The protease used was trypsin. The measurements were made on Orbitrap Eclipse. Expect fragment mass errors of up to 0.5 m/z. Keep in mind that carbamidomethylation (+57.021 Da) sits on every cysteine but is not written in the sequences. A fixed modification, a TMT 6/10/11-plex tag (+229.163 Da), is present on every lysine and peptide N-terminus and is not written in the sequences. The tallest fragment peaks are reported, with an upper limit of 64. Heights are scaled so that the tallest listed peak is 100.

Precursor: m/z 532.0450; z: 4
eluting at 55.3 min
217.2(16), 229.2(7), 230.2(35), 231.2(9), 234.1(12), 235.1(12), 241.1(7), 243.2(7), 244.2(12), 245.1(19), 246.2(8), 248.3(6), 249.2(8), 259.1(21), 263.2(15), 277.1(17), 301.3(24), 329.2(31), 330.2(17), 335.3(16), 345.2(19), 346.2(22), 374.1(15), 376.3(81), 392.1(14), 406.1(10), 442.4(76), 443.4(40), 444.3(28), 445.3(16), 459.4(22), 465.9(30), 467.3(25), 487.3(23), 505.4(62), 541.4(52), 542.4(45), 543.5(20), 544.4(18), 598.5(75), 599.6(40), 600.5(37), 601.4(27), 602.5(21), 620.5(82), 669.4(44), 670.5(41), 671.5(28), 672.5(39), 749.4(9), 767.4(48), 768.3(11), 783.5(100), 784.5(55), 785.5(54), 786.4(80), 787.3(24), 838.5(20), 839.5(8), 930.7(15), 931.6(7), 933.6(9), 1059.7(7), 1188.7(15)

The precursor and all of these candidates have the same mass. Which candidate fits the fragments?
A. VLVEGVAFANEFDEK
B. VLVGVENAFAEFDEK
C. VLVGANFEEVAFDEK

Choose C, VLVGANFEEVAFDEK.

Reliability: 0.99
Peak annotations:
783.5,b6
620.5,y3
376.3,y1
442.4,b2
598.5,y8^2
505.4,y2
784.5,b6+i
541.4,b3
767.4,y4
669.4,b5
329.2,b1
465.9,b7^2
301.3,a1
487.3,y2-18
838.5,y5
1188.7,b9
930.7,b7
768.3,y4+i
749.4,y4-18
839.5,y5+i
931.6,b7+i
1059.7,b8